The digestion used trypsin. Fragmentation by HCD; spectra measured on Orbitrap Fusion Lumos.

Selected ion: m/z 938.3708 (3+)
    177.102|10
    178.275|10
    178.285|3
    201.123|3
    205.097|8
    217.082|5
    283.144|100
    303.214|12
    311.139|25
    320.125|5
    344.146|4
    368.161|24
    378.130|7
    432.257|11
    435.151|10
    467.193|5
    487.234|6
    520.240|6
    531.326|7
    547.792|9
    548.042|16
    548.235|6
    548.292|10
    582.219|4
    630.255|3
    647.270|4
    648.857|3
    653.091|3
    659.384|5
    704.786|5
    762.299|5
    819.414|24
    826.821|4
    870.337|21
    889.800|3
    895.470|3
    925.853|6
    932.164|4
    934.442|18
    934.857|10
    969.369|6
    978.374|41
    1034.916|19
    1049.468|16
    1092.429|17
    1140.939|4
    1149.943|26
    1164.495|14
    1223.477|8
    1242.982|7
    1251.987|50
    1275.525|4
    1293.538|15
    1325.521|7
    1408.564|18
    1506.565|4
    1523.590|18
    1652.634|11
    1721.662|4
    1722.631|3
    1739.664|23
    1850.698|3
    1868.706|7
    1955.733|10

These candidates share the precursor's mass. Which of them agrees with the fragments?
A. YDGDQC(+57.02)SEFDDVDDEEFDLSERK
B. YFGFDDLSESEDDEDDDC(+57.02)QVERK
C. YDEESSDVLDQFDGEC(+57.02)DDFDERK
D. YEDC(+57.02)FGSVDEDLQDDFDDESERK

Best fit: B
Number of matched b and y ions: 3 for A, 31 for B, 3 for C and 3 for D.

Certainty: 0.99
Assigned peaks: internal FG-CO (177.10) | internal LS (201.12) | internal FG (205.10) | internal SE (217.08) | a2 (283.14) | y2 (303.21) | b2 (311.14) | internal GFD (320.13) | internal DDL (344.15) | b3 (368.16) | internal FDD (378.13) | y3 (432.26) | internal GFDD (435.15) | internal FGFD (467.19) | y4 (531.33) | b5 (630.26) | y10(2+) (647.27) | y5 (659.38) | y11(2+) (704.79) | y12(2+) (762.30) | y6 (819.41) | y13(2+) (826.82) | y14(2+) (870.34) | y15-H2O(2+) (925.85) | y7 (934.44) | y15(2+) (934.86) | y16-H2O(2+) (969.37) | y16(2+) (978.37) | y17(2+) (1034.92) | y8 (1049.47) | y18(2+) (1092.43) | y19-H2O(2+) (1140.94) | y19(2+) (1149.94) | y9 (1164.50) | y20(2+) (1223.48) | y21-H2O(2+) (1242.98) | y21(2+) (1251.99) | y10-H2O (1275.53) | y10 (1293.54) | y22(2+) (1325.52) | y11 (1408.56) | y12-NH3 (1506.57) | y12 (1523.59) | y13 (1652.63) | y14-H2O (1721.66) | y14-NH3 (1722.63) | y14 (1739.66) | y15-H2O (1850.70) | y15 (1868.71) | y16 (1955.73)